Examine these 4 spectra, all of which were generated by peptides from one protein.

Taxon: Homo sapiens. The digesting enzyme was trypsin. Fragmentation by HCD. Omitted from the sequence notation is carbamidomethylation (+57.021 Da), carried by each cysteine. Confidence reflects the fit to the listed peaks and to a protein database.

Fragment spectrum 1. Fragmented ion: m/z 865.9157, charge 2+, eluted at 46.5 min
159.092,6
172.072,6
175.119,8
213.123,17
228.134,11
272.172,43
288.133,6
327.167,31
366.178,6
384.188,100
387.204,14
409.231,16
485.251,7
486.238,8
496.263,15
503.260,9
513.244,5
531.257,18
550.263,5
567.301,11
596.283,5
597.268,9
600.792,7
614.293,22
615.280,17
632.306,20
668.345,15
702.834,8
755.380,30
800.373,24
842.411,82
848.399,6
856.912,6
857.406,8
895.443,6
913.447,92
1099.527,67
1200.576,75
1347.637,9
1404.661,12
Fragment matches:
- 384.188: b4
- 913.447: y9
- 842.411: y8
- 1200.576: y11
- 1099.527: y10
- 272.172: y2
- 327.167: b3
- 755.380: y7
- 800.373: b7-18
- 614.293: b6-18
- 632.306: b6
- 531.257: b5
- 213.123: b2
- 615.280: b6-17
- 409.231: y3
- 496.263: y4
- 668.345: y6
- 1404.661: y13
- 567.301: y5
- 228.134: int(LN)
- 1347.637: y12
- 503.260: a5
- 175.119: y1
- 857.406: precursor-17^2
- 702.834: y13^2
- 600.792: y11^2
- 172.072: int(NG)
- 288.133: int(TW)
- 856.912: precursor-18^2
- 366.178: b4-18
- 895.443: y9-18
- 159.092: imm W
- 513.244: b5-18
- 550.263: y10^2
Proposed peptides:
1. (+42.01)-GLNGFTWASSTASHPR - secure

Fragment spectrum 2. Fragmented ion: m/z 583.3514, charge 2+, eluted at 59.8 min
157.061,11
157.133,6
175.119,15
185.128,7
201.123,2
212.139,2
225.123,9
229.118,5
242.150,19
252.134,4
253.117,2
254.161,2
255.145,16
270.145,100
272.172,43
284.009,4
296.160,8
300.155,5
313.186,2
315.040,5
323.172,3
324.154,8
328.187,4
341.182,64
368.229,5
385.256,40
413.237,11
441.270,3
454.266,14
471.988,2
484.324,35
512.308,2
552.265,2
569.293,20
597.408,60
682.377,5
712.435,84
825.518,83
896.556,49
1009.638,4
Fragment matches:
- 270.145: b2
- 712.435: y6
- 825.518: y7
- 341.182: b3
- 597.408: y5
- 896.556: y8
- 272.172: y2
- 385.256: y3
- 484.324: y4
- 569.293: b5
- 242.150: a2
- 255.145: y2-17
- 175.119: y1
- 454.266: b4
- 413.237: int(LALD)
- 157.061: b1
- 324.154: b3-17
- 185.128: int(LA)
- 157.133: int(LA-28)
- 229.118: int(LD)
- 682.377: b6
- 300.155: int(ALD)
- 368.229: y3-17
- 328.187: int(DLV)
- 252.134: b2-18
- 1009.638: y9
- 441.270: int(LDLV)
- 323.172: b3-18
- 552.265: b5-17
- 201.123: int(LD-28)
- 253.117: b2-17
- 313.186: a3
- 254.161: y2-18
Proposed peptides:
1. (+42.01)-NLALDLVLPR - secure

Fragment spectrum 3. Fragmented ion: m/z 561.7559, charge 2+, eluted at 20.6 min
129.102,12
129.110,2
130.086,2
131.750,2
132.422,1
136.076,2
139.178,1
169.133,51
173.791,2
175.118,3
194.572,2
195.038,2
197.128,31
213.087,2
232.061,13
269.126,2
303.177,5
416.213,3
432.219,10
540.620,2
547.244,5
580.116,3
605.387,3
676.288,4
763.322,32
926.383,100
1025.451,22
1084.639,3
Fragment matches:
- 926.383: y7
- 169.133: a2
- 763.322: y6
- 197.128: b2
- 1025.451: y8
- 432.219: y3
- 303.177: y2
- 547.244: y4
- 676.288: y5
- 175.118: y1
- 136.076: imm Y
Proposed peptides:
1. PVYSEDEQR - secure

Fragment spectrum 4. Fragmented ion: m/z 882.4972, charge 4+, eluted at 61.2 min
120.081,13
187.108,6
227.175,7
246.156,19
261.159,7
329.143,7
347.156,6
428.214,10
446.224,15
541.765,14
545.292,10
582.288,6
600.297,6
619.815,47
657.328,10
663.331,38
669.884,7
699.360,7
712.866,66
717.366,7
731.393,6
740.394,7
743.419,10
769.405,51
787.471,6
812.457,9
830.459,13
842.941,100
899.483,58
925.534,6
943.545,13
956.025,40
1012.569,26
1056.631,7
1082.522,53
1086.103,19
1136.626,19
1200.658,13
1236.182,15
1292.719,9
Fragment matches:
- 842.941: y17^2
- 712.866: y15^2
- 899.483: y18^2
- 1082.522: y12
- 769.405: y16^2
- 619.815: y13^2
- 956.025: y19^2
- 663.331: y14^2
- 1012.569: y20^2
- 1086.103: y21^2
- 246.156: y2
- 1136.626: y22^2
- 446.224: b5
- 1236.182: y24^2
- 541.765: y12^2
- 943.545: b10
- 830.459: b9
- 1200.658: y23^2
- 120.081: imm F
- 657.328: y7
- 545.292: b6
- 428.214: b5-18
- 1292.719: y25^2
- 812.457: b9-18
- 227.175: int(LL)
- 261.159: int(FL)
- 329.143: int(GPSS)
- 699.360: b8-18
- 1056.631: b11
- 187.108: b2
- 347.156: int(SSTA)
- 925.534: b10-18
Proposed peptides:
1. VSSTAVTALLLAQTFLLLFLVSRPGPSSPAGGEAR - secure

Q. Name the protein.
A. Carbohydrate sulfotransferase 6 (CHST6, Q9GZX3).

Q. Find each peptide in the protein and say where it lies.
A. VSSTAVTALLLAQTFLLLFLVSRPGPSSPAGGEAR (6-40), PVYSEDEQR (360-368), NLALDLVLPR (369-378), GLNGFTWASSTASHPR (379-394).

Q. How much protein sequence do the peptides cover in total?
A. Of the 395 residues in the protein, the peptides cover 70, or 18%.